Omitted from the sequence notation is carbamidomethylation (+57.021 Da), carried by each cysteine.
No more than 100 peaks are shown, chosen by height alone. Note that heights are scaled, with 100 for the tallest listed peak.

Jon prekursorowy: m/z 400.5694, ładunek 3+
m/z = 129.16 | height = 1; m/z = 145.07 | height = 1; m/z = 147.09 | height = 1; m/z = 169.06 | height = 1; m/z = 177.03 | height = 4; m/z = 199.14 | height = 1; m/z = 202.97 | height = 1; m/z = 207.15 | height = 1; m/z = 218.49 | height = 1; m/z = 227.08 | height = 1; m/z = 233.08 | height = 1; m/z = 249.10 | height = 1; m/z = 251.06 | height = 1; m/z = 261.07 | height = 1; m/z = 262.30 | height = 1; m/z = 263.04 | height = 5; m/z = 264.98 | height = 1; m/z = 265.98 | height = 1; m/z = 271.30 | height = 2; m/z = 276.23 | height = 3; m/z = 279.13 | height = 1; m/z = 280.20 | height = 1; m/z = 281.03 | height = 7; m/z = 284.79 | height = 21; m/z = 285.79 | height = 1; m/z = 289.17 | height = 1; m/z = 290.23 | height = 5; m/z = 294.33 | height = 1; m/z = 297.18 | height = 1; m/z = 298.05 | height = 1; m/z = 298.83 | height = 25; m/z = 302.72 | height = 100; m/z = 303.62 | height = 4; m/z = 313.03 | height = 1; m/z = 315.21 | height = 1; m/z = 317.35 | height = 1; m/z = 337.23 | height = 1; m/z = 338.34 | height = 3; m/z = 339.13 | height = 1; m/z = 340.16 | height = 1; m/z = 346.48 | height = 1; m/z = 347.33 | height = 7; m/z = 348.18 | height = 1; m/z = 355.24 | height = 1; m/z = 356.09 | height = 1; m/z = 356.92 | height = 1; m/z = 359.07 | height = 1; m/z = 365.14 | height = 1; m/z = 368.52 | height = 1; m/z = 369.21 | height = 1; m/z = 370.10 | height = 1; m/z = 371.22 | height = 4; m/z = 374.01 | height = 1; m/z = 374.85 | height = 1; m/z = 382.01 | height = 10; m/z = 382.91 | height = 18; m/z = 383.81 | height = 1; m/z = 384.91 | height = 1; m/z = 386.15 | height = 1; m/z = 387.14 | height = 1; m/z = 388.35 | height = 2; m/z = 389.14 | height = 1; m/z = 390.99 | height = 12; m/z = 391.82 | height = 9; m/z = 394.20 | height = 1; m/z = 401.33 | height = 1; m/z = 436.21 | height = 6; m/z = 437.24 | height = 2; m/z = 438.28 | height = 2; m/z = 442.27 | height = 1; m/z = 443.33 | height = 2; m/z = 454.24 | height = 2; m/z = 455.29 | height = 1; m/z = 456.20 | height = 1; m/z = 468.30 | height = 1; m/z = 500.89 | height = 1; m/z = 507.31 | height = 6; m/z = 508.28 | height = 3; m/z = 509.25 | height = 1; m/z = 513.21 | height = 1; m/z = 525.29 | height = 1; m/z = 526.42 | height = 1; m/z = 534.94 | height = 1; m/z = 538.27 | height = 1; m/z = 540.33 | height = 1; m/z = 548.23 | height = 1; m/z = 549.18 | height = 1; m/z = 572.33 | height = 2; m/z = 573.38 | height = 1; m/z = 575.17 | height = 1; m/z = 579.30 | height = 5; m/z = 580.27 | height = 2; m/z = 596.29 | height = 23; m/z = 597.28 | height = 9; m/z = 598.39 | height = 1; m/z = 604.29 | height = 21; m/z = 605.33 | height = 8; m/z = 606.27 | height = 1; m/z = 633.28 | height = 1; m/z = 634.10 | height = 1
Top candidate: WKPLAPAFAAK
ID confidence: 99%
Mods: none
Elemental formula: C60H90N14O12
Calculated mass: 1198.6863 Da
Precursor mass error: +0.1 ppm
Protein match: Uncharacterized protein (CHLRE_07g345850v5, A0A2K3DKX8)
Neutral mass: 1198.686 Da
Stretches of unproven order: W1-A5, F8-K11
Fragment assignments:
- b5²⁺, 298.83
- y6²⁺, 302.72
- b6²⁺, 347.33
- b7²⁺, 382.91
- y4, 436.21
- b5-NH3, 579.30
- b5-NH3+i, 580.27
- b5, 596.29
- b5+i, 597.28
- y6, 604.29
- y6+i, 605.33

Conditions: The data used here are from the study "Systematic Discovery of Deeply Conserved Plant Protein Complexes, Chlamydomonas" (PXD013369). Origin (species): Chlamydomonas reinhardtii. Conditions of this sample: run type: fraction series; strain: UTEX 2337 (cell wall-less); material: whole cells; extract: nuclear extract (CelLytic PN kit); method: size exclusion fractionation (BioSep-SEC-s4000), Orbitrap Fusion; fraction: 14. The digest was prepared with trypsin. Fragments were measured at unit resolution, so match them within 0.5 m/z.